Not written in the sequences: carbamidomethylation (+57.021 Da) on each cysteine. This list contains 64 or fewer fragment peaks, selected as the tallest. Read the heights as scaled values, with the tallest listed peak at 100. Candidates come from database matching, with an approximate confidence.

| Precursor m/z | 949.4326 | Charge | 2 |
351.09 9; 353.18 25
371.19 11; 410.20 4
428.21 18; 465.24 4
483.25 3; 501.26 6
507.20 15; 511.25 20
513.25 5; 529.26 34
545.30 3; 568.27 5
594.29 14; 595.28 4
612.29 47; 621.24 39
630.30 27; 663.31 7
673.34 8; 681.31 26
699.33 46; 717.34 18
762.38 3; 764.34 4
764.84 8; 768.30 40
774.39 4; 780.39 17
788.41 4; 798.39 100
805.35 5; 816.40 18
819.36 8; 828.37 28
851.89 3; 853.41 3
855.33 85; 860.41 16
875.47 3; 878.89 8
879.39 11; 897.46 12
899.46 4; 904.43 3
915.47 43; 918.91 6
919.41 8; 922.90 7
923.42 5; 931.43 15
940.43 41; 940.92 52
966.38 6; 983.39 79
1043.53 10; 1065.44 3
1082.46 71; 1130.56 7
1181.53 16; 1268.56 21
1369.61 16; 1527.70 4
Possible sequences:
* (ac)-VTQGTTSVVQSFNRGDC (confidence 85%)
Modifications: acetylation on the N-terminus
Calculated mass: 1896.8636 Da
Precursor error: -6.8 ppm
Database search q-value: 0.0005
Order taken from the database: G15-D16
Labelled peaks: 798.39 b8-H2O, 855.33 y7, 983.39 y8, 1082.46 y9, 940.92 precursor-NH3++, 612.29 b6-H2O, 699.33 b7-H2O, 915.47 b9, 940.43 precursor-H2O++, 768.30 y6, 621.24 y5, 529.26 b5, 828.37 y15++, 630.30 b6, 353.18 b3-H2O, 1268.56 y11, 511.25 b5-H2O, 816.40 b8, 717.34 b7, 428.21 b4, 1181.53 y10, 1369.61 y12, 860.41 b16++, 507.20 y4, 897.46 b9-H2O, 879.39 y16++ 13C, 371.19 b3, 1043.53 b10, 351.09 y3, 878.89 y16++, 819.36 y15-H2O++, 1130.56 b11, 501.26 a5, 410.20 b4-H2O, 774.39 b14++, 788.41 a8, 764.34 y14++

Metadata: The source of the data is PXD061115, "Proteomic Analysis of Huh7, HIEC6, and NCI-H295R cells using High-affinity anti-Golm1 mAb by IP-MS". The sample was obtained from Homo sapiens. Recorded for this sample: strain: HIEC-6; treatment: control IgG pull-down; extract: immunoprecipitation. Protease: trypsin. Mass spectrometer: Bruker Daltonics timsTOF series.